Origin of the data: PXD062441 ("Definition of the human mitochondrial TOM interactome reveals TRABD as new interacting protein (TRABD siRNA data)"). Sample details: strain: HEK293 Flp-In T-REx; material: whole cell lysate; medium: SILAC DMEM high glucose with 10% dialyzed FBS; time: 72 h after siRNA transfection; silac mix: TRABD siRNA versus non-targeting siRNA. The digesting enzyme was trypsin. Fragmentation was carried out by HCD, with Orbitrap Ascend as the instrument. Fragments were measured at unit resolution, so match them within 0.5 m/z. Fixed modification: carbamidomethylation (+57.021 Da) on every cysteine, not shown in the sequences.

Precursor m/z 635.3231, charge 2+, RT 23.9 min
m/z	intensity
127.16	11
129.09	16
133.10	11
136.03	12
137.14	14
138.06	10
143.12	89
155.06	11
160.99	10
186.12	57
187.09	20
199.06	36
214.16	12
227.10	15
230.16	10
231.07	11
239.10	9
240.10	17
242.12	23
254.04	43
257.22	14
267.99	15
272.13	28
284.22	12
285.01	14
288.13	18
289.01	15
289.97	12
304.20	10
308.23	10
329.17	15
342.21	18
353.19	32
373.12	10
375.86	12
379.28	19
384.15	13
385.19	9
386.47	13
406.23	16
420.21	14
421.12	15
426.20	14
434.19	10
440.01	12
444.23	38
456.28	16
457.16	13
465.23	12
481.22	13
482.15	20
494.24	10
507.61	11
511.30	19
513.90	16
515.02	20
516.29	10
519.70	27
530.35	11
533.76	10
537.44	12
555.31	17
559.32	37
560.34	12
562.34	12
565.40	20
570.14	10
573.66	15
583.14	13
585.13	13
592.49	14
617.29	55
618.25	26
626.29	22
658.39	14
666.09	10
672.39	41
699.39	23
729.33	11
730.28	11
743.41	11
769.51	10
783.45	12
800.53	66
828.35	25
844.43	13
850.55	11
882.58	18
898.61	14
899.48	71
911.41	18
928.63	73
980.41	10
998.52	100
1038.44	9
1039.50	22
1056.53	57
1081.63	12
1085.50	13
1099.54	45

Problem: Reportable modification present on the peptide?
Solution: Yes. The peptide carries the following: a heavy SILAC label on R11.

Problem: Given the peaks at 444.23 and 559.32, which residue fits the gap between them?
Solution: A gap of 115.09 fits aspartate (D), residue mass 115.03.

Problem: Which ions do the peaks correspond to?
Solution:
- y2+ +SR(+10), 272.13
- y3+ +T, 373.12
- y4+ +A, 444.23
- y5+ +D, 559.32
- y6+ +L, 672.39
- y7+ +Q, 800.53
- y8+ +Q, 928.63
- y9+ +Q, 1056.53
- b2+ +NV, 214.16
- b3+ +Q, 342.21
- b9+, 998.52
- b10+ +S, 1085.50
- y7-NH3+, 783.45
- y9-NH3+, 1039.50
- a2+, 186.12
- parent-H2O++, 626.29
- y5+ iso1, 560.34

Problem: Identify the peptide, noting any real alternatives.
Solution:
1. NVQQQLDATSR(+10) (prob. 0.99)

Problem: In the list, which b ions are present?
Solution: b2, b3, b9 and b10.